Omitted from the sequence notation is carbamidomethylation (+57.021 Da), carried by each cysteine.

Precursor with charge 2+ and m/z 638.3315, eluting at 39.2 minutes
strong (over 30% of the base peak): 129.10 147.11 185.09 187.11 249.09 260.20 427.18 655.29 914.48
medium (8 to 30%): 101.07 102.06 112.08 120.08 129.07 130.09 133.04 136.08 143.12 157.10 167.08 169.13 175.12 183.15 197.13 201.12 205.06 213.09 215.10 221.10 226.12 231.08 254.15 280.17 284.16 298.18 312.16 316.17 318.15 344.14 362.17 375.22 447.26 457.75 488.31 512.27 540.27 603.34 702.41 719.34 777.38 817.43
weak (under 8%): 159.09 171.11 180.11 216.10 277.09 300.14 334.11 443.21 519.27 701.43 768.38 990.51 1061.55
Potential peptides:
* M(ox)TLPDVDLDLK (0.99)
Formula: C55H94N12O20S
Monoisotopic mass: 1274.6428 Da
Protein match: AHNAK nucleoprotein (AHNAK, A0ABI8ARF9)
Precursor neutral mass: 1274.648 Da
Stretches of unproven order: M1-T2
Assignments:
y1-H2O: 129.10
y1-NH3: 130.09
y1: 147.11
b2-CH4SO: 185.09
a2: 221.10
b2-H2O: 231.08
b2: 249.09
y2: 260.20
b3-CH4SO: 298.18
internal PDV: 312.16
internal DLD: 344.14
b3: 362.17
y3: 375.22
internal PDVD: 427.18
internal DVDL: 443.21
y8²⁺: 457.75
y4: 488.31
internal PDVDL: 540.27
y5: 603.34
internal PDVDLD: 655.29
y6: 702.41
y7: 817.43
y8: 914.48

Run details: Source organism: Felis catus. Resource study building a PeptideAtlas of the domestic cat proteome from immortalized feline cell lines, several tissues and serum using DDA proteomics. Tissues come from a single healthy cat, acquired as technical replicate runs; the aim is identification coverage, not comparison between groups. Experimental condition: material: brain tissue; health: healthy. Protease for the digest: trypsin. The instrument in this experiment was Q Exactive HF; ions were fragmented by HCD.